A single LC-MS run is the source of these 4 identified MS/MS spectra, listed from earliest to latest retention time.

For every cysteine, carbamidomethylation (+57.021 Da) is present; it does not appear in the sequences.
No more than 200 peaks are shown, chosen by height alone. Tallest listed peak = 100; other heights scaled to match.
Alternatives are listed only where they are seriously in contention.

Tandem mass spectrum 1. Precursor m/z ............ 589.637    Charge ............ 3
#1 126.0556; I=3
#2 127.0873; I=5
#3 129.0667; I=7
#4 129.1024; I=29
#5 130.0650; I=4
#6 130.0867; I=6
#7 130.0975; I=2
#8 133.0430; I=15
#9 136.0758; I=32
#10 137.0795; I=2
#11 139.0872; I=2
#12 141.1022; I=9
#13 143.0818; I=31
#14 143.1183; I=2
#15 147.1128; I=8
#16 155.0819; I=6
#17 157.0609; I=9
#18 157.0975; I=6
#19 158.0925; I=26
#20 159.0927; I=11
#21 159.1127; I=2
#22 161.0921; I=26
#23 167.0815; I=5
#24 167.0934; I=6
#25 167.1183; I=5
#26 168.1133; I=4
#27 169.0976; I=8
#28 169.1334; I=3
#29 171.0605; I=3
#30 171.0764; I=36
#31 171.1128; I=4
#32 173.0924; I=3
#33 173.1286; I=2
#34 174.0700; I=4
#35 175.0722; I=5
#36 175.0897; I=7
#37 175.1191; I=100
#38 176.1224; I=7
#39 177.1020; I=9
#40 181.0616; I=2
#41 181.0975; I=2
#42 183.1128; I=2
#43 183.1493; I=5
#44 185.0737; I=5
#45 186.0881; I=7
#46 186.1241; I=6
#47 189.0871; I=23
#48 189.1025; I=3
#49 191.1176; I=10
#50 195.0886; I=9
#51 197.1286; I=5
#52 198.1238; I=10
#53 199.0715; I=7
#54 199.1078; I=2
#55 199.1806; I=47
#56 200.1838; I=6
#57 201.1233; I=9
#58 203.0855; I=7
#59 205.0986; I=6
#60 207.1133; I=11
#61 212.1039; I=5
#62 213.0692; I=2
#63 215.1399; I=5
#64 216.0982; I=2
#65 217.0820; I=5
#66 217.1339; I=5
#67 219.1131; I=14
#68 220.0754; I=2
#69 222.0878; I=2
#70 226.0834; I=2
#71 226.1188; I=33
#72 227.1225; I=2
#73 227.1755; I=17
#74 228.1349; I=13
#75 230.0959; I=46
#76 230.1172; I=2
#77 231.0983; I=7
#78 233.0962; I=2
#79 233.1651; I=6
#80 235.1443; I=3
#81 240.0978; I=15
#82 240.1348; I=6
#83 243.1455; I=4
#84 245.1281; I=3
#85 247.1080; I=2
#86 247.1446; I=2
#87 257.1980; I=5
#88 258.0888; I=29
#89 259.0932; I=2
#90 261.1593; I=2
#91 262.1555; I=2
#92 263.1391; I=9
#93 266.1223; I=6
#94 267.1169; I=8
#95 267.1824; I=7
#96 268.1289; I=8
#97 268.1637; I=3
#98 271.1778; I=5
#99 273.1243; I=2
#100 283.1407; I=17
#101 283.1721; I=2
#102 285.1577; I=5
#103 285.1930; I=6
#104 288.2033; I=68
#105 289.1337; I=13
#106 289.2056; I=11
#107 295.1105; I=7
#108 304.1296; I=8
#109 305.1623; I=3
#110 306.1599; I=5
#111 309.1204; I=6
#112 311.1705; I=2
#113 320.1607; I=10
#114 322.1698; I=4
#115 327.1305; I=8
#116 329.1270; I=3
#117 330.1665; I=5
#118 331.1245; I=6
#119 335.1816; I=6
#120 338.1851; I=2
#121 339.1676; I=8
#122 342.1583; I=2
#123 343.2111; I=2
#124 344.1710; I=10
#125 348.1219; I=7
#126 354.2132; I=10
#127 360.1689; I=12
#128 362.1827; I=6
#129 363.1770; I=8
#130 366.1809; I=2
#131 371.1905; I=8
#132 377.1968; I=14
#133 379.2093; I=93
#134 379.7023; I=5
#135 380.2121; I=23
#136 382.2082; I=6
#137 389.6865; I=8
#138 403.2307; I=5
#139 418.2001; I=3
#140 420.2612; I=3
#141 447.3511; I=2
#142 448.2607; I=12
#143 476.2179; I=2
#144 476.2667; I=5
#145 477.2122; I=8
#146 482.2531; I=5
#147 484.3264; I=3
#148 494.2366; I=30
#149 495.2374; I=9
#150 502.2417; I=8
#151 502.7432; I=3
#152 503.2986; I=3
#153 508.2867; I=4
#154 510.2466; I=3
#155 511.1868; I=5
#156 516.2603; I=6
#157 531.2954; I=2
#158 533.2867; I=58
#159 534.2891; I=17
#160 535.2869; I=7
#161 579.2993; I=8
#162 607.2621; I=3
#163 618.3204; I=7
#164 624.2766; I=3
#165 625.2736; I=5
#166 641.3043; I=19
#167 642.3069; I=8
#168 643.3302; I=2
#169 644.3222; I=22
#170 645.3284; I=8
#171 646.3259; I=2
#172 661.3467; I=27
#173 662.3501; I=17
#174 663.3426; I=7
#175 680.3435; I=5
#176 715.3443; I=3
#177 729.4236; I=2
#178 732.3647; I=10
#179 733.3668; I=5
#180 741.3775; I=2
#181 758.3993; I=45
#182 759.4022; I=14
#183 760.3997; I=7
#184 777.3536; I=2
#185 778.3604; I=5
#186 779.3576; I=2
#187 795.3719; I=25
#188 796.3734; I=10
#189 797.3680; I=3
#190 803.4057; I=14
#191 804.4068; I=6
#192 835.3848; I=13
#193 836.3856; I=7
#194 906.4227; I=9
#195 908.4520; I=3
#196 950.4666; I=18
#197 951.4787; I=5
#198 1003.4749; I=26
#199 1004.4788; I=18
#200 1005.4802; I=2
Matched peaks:
175.1191: y_1 +R
306.1599: y_2 +M
377.1968: y_3 +A
189.1025: y_3^2
476.2667: y_4 +V
533.2867: y_5 +G
661.3467: y_6 +Q
758.3993: y_7 +P
379.7023: y_7^2
186.1241: b_2 +KG
285.1930: b_3 +V
448.2607: b_4 +Y
579.2993: b_5 +M
680.3435: b_6 +T
795.3719: b_7 +D
908.4520: b_8 +I
158.0925: y_1-NH3
289.1337: y_2-NH3
360.1689: y_3-NH3
516.2603: y_5-NH3
644.3222: y_6-NH3
741.3775: y_7-NH3
371.1905: y_7-NH3^2
168.1133: b_2-H2O
169.0976: b_2-NH3
267.1824: b_3-H2O
268.1637: b_3-NH3
257.1980: a_3
420.2612: a_4
228.1349: internal GVA
283.1407: internal PQG
285.1577: internal QGV
320.1607: internal GVY
330.1665: internal TDI
348.1219: internal MTD
382.2082: internal PQGV
511.1868: internal YMTD
136.0758: imm(Y)
137.0795: imm(Y) M+1
176.1224: y_1 M+1
534.2891: y_5 M+1
645.3284: y_6-NH3 M+1
646.3259: y_6-NH3 M+2
662.3501: y_6 M+1
759.4022: y_7 M+1
760.3997: y_7 M+2
796.3734: b_7 M+1
Matches:
- KGVYMTDITPQGVAMR, 0.99
Mods: none | Backbone bonds with an ion: 14 of 15 | Residues whose order the peaks leave open: K1-G2

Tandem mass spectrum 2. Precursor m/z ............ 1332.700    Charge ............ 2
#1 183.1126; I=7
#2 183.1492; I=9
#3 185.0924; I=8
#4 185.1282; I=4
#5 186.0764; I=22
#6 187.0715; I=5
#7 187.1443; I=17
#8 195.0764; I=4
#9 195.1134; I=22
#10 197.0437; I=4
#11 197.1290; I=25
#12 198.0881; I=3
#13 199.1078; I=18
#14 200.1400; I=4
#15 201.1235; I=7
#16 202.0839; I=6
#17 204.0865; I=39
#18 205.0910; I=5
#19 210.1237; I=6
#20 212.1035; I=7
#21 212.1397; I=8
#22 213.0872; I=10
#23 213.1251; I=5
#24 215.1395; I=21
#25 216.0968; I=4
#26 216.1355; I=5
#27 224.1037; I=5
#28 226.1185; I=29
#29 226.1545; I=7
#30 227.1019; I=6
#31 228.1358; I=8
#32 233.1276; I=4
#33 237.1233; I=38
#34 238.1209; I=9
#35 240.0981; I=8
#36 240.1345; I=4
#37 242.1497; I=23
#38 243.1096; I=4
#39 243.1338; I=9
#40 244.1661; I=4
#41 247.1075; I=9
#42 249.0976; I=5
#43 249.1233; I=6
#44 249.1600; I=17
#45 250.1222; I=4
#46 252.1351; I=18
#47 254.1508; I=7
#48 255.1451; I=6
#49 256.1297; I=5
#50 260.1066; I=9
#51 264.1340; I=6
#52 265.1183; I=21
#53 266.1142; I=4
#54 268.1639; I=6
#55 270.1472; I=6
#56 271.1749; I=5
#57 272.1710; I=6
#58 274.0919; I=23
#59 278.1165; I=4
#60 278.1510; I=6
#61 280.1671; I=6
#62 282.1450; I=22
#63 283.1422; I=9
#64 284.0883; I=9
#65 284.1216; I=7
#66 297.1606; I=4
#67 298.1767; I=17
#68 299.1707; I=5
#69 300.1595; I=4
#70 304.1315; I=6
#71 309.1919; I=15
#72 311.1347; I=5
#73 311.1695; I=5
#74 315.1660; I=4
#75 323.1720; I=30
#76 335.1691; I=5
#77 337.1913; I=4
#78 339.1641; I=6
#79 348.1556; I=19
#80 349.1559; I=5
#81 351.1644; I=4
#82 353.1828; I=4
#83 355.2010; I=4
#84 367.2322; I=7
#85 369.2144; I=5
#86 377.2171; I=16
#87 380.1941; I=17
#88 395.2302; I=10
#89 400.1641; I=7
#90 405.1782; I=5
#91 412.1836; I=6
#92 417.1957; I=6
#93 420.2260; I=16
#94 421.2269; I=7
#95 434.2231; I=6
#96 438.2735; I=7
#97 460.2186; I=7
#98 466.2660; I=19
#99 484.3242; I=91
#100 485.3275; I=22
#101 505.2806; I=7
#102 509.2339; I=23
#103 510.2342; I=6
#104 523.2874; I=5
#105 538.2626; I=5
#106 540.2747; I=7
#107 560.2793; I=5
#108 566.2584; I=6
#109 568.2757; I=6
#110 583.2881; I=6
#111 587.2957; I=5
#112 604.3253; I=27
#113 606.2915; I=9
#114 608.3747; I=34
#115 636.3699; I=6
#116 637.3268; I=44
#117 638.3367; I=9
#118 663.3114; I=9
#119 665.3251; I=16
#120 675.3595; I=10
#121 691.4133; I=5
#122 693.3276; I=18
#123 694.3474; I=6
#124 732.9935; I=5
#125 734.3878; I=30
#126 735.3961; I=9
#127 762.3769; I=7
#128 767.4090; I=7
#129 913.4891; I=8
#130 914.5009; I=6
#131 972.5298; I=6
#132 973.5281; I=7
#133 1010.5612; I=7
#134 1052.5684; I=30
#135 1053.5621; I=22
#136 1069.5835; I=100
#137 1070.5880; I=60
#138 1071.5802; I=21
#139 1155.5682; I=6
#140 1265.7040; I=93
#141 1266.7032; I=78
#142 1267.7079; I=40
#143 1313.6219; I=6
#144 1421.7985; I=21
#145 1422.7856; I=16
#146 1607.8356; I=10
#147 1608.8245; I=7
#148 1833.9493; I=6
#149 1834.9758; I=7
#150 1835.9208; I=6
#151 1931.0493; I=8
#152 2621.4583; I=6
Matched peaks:
434.2231: y_3 +MQR
604.3253: y_5 +GI
675.3595: y_6 +A
972.5298: y_9 +PSL
1069.5835: y_10 +P
1265.7040: y_12 +PV
1421.7985: y_14 +GV
1607.8356: y_16 +GE
265.1183: b_2 +TY
637.3268: b_6
417.1957: y_3-NH3
587.2957: y_5-NH3
1052.5684: y_10-NH3
767.4090: y_15-NH3^2
247.1075: b_2-H2O
348.1556: b_3-H2O
237.1233: a_2
238.1209: internal TGP-H2O
242.1497: internal LAG
252.1351: internal GPP
254.1508: internal GVP
256.1297: internal TGP
264.1340: internal PPS-H2O
280.1671: internal PSL-H2O
282.1450: internal PPS
283.1422: internal PQG
298.1767: internal PSL
323.1720: internal PPQ
353.1828: internal TGPP
369.2144: internal LTGP
380.1941: internal PPQG
395.2302: internal PPSL
412.1836: internal PQGE
420.2260: internal PPPQ
466.2660: internal PPSLA
509.2339: internal PPQGE
523.2874: internal PPSLAG
566.2584: internal PPQGEG
568.2757: internal PQGEGV
606.2915: internal PPPQGE
349.1559: b_3-H2O M+1
421.2269: internal PPPQ M+1
510.2342: internal PPQGE M+1
973.5281: y_9 M+1
1070.5880: y_10 M+1
1266.7032: y_12 M+1
1267.7079: y_12 M+2
Matches:
- TYTLTGPPPQGEGVPVPPSLAGIMQR isolated at M+1, 0.85
- another sequence or form, 0.15
Mods: none | Backbone bonds with an ion: 10 of 25 | Residues whose order the peaks leave open: T1-Y2, T3-G6, P7-Q10, G11-E12, G13-V14, P15-V16, P18-L20, G22-I23, M24-R26

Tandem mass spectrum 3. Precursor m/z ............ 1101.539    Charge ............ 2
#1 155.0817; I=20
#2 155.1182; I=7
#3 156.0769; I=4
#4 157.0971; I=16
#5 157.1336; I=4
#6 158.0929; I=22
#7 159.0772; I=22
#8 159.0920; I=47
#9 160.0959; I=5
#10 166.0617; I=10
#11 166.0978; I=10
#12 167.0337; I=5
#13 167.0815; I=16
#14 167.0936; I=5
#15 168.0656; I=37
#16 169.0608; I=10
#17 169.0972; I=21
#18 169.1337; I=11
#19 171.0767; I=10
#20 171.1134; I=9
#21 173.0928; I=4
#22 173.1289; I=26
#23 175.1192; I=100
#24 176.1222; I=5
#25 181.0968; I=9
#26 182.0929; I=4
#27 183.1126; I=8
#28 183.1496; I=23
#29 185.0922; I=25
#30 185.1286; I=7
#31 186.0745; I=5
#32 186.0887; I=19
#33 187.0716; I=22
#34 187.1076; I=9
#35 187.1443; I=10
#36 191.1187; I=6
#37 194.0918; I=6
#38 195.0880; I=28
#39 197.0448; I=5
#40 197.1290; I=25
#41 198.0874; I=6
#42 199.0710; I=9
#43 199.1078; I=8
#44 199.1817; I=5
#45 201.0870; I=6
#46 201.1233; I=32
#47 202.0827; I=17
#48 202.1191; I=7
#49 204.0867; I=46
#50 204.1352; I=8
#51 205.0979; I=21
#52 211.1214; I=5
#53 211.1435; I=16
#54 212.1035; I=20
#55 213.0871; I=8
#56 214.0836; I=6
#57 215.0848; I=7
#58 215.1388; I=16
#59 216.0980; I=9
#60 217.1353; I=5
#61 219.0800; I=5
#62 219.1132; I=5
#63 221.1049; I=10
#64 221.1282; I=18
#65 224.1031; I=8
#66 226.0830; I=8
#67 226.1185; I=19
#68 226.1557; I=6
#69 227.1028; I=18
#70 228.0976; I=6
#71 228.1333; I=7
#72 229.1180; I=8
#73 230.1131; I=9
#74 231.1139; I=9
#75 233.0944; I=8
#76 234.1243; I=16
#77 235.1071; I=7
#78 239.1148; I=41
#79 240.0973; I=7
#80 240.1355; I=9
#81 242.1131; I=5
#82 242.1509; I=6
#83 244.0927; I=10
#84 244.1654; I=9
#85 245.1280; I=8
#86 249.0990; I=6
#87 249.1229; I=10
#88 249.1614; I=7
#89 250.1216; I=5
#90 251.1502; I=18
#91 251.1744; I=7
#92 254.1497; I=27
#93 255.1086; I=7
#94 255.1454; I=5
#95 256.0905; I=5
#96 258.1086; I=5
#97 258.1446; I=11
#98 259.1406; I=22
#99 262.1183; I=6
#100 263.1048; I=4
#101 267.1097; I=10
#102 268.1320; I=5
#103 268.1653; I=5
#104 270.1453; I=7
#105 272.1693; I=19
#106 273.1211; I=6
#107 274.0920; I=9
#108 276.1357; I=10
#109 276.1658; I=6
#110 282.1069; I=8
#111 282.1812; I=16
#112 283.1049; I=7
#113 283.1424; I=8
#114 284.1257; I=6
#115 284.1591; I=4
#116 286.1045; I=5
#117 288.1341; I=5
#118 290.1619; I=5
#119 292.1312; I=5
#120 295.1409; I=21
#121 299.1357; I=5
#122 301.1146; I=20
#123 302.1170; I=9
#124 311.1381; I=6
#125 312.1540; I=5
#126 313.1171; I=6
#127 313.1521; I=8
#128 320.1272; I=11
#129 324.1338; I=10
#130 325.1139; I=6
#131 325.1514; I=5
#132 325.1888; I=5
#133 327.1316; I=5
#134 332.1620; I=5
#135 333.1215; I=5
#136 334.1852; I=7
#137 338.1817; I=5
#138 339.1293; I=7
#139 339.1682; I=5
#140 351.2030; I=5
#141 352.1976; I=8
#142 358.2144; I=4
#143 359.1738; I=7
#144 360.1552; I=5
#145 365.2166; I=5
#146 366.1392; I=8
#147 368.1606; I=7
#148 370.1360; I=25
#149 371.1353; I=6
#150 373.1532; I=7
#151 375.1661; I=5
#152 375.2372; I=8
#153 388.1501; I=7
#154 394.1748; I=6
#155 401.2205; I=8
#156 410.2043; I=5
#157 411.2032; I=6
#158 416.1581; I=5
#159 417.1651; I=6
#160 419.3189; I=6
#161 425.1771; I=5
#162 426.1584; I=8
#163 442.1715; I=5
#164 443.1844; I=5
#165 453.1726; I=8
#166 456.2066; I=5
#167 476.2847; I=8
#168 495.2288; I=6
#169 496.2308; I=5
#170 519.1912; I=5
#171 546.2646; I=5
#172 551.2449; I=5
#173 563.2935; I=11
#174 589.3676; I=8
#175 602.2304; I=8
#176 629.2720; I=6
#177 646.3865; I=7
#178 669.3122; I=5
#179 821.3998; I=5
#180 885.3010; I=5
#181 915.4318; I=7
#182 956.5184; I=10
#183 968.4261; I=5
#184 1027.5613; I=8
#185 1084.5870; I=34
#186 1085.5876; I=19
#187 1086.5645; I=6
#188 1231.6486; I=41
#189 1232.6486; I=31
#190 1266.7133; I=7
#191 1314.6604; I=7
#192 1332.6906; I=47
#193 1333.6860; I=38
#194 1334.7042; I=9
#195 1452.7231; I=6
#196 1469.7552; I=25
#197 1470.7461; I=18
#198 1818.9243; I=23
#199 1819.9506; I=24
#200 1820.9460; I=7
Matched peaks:
175.1192: y_1 +R
276.1658: y_2 +T
375.2372: y_3 +V
476.2847: y_4 +T
589.3676: y_5 +L
646.3865: y_6 +G
956.5184: y_8 +YF
1027.5613: y_9 +A
1084.5870: y_10 +G
1231.6486: y_11 +F
1332.6906: y_12 +T
1469.7552: y_13 +H
187.0716: b_2 +DA
244.0927: b_3 +G
301.1146: b_4 +G
388.1501: b_5 +S
519.1912: b_6 +M
158.0929: y_1-NH3
259.1406: y_2-NH3
1452.7231: y_13-NH3
169.0608: b_2-H2O
226.0830: b_3-H2O
283.1049: b_4-H2O
370.1360: b_5-H2O
602.2304: b_7-H2O
159.0772: a_2
216.0980: a_3
273.1211: a_4
186.0887: internal AGG
202.0827: internal GGS
276.1357: internal FGA
292.1312: internal GAY
302.1170: internal SMT-H2O
320.1272: internal SMT
333.1215: internal GGSM
334.1852: internal TIH-H2O
352.1976: internal TIH
368.1606: internal YFG
176.1222: y_1 M+1
1085.5876: y_10 M+1
1232.6486: y_11 M+1
1333.6860: y_12 M+1
1470.7461: y_13 M+1
Matches:
- DAGGSMTIHTFGAYFGLTVTR, 0.99
Mods: none | Backbone bonds with an ion: 17 of 20 | Residues whose order the peaks leave open: D1-A2, T7-I8, Y14-F15

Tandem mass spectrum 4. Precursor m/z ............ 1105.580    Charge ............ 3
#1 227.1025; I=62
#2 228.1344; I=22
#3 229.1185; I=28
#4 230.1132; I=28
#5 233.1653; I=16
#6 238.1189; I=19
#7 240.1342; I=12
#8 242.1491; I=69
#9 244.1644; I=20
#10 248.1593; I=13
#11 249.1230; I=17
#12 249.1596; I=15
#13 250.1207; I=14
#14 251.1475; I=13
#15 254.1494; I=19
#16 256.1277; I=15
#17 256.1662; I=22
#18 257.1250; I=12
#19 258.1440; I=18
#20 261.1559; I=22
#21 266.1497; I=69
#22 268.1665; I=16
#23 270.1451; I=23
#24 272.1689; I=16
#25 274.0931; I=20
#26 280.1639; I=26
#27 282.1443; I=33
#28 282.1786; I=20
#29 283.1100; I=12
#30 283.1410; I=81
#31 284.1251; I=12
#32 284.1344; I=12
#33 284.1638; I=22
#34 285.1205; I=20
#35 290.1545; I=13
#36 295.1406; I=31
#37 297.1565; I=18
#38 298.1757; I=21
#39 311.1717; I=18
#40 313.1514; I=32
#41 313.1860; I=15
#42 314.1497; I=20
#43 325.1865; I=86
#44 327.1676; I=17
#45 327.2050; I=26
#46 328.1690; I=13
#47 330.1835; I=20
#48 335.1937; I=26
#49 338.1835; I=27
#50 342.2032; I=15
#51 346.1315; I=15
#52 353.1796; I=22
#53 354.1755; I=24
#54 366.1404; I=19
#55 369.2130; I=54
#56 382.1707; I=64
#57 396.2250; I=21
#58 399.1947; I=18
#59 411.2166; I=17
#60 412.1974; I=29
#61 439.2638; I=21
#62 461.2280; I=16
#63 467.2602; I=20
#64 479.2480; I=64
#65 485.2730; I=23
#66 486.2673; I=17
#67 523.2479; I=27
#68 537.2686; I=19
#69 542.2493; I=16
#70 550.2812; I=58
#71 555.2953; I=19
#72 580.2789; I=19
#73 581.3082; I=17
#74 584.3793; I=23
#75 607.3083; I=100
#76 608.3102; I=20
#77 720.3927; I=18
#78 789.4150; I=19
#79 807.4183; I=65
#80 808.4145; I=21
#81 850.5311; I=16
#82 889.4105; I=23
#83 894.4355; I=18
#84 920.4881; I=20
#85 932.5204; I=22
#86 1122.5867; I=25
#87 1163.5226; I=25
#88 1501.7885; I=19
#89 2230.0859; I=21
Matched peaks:
248.1593: y_2 +TK
335.1937: y_3 +S
479.2480: y_5 +GS
550.2812: y_6 +A
607.3083: y_7 +G
720.3927: y_8 +L
807.4183: y_9 +S
1122.5867: y_12 +AML
920.4881: y_19^2
256.1662: b_3 +ALA
485.2730: b_6 +SAA
461.2280: y_5-H2O
789.4150: y_9-H2O
325.1865: b_4-H2O
396.2250: b_5-H2O
467.2602: b_6-H2O
230.1132: internal ASA
238.1189: internal APS-H2O
240.1342: internal AAP
242.1491: internal LGA
256.1277: internal APS
258.1440: internal SLG
266.1497: internal SPV-H2O
284.1638: internal SPV
295.1406: internal PSQ-H2O
313.1514: internal PSQ
327.1676: internal SAAP
608.3102: y_7 M+1
808.4145: y_9 M+1
Matches:
- ALASAAPSQSIFFSPVSISMSLAMLSLGAGSSTK, 0.90
Mods: none | Backbone bonds with an ion: 11 of 33 | Residues whose order the peaks leave open: A1-A3, S4-A6, P7-P15, V16-L22, A23-L25, G30-S31, T33-K34

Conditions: Origin (species): Homo sapiens. Protease: trypsin. Fragmented by HCD.